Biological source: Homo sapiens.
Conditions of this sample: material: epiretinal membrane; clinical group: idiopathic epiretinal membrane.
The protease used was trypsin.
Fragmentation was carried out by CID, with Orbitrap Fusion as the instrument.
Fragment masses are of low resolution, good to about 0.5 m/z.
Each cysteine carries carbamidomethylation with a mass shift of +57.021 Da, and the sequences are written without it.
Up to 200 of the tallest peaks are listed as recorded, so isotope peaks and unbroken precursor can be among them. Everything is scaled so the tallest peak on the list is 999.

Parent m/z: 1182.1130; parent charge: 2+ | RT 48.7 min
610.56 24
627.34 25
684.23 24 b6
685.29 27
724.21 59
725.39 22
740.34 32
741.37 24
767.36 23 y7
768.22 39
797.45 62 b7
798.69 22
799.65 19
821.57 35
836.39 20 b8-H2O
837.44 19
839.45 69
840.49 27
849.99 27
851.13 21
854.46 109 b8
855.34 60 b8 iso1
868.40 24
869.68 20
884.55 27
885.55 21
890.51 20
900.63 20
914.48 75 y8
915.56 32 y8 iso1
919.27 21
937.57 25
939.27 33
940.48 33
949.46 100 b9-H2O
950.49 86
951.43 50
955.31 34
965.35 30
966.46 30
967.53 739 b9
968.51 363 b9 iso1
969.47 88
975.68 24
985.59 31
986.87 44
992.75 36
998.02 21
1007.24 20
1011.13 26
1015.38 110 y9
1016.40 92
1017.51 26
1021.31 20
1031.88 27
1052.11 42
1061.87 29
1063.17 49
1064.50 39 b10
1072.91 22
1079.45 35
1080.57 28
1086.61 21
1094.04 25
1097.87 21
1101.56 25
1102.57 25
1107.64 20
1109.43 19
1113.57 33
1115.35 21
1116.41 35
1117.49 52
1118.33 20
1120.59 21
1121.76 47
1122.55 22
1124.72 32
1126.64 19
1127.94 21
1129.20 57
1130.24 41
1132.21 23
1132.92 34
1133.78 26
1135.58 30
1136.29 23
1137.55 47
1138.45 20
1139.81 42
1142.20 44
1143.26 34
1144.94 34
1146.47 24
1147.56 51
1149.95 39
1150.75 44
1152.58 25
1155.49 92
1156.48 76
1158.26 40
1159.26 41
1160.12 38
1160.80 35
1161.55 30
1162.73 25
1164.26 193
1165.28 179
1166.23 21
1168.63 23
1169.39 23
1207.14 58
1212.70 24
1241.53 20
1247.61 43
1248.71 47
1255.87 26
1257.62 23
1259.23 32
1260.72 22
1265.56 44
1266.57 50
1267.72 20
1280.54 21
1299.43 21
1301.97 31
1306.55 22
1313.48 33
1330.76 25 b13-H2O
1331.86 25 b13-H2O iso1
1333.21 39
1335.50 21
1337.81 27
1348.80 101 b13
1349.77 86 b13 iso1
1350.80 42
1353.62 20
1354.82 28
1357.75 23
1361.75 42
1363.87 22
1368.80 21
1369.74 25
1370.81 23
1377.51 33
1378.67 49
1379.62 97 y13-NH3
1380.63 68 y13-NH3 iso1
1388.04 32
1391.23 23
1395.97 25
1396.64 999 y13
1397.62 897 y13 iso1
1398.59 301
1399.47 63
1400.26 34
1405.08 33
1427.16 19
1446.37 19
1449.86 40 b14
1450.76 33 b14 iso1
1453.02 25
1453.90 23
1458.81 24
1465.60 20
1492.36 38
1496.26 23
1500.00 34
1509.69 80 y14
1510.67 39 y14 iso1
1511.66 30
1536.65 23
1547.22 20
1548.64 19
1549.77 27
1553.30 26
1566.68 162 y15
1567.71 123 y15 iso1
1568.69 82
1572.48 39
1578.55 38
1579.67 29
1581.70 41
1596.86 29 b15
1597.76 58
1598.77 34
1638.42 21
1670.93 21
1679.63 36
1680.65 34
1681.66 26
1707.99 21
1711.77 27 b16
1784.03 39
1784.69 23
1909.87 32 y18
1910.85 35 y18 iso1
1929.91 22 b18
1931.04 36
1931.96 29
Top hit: ILVQDDLGLPNGLTFDAFSSQL (confidence 90%)
Modifications: none
Chemical formula: C107H167N25O35
Calculated mass: 2362.2056 Da
Error: +2.5 ppm
Explained intensity: 44%
Bonds covered: 11 of 21
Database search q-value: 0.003
From protein: Nidogen-1 (NID1, P14543)
Species: Homo sapiens
Specificity: one end was not made by the enzyme